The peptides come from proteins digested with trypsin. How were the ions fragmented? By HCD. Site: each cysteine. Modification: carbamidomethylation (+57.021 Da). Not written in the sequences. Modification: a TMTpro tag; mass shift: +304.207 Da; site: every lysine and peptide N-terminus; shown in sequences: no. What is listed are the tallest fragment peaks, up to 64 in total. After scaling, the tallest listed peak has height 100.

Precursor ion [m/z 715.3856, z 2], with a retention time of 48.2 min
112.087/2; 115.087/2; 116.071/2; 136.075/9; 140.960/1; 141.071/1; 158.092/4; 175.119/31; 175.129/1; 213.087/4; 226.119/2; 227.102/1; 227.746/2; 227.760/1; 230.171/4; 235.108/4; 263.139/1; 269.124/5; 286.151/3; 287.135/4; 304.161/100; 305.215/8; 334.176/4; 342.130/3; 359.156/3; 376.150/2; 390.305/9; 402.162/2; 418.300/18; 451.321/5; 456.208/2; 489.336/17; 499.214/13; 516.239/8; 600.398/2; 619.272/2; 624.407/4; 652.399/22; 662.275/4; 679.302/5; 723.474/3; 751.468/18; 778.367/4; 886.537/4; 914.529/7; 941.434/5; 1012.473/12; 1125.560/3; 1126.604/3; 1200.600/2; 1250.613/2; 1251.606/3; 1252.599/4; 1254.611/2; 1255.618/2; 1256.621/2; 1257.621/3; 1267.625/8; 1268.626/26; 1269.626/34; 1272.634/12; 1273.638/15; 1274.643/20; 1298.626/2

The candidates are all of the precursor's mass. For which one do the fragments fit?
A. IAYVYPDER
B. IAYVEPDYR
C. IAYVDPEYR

A fits best. In terms of matched b and y ions, the counts are 13 for A, 9 for B and 9 for C.

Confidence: 99%
Peak assignments: R-NH3 immonium 112.087, Y immonium 136.075, y1-NH3 158.092, y1 175.119, internal-PD 213.087, internal-AY 235.108, internal-YV 263.139, y2-H2O 286.151, y2-NH3 287.135, y2 304.161, intact tag 305.215, internal-AYV 334.176, internal-PDE 342.130, internal-YPD 376.150, a1 390.305, y3-NH3 402.162, b1 418.300, b2 489.336, y4-NH3 499.214, y4 516.239, a3 624.407, b3 652.399, y5-NH3 662.275, y5 679.302, a4 723.474, b4 751.468, y6 778.367, a5 886.537, b5 914.529, y7 941.434, y8 1012.473, b7 1126.604